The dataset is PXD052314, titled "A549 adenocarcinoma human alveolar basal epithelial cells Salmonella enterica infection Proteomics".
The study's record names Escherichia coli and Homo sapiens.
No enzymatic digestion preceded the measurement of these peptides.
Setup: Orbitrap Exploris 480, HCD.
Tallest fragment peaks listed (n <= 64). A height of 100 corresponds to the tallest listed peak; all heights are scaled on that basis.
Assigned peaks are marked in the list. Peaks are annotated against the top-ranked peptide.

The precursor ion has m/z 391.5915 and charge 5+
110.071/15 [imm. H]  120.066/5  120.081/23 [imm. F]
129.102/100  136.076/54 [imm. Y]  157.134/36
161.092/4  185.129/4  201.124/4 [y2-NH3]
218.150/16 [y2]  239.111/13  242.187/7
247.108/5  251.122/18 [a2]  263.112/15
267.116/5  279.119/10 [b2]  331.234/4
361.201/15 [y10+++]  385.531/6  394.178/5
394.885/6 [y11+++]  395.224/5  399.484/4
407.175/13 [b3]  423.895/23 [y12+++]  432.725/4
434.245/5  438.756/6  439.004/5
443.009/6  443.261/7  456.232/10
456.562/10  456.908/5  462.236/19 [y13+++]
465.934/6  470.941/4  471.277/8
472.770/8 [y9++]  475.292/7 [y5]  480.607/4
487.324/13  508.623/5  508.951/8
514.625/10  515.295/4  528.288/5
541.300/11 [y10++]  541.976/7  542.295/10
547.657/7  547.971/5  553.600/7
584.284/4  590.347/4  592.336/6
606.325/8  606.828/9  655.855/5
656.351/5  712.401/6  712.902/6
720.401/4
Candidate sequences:
* MFQYDSTHGKFHGTVKA - 99%
Mods: none | Elemental formula: C88H128N24O25S | Error: +0.4 ppm | Backbone bonds with an ion: 9 of 16 | Neutral mass: 1952.921 Da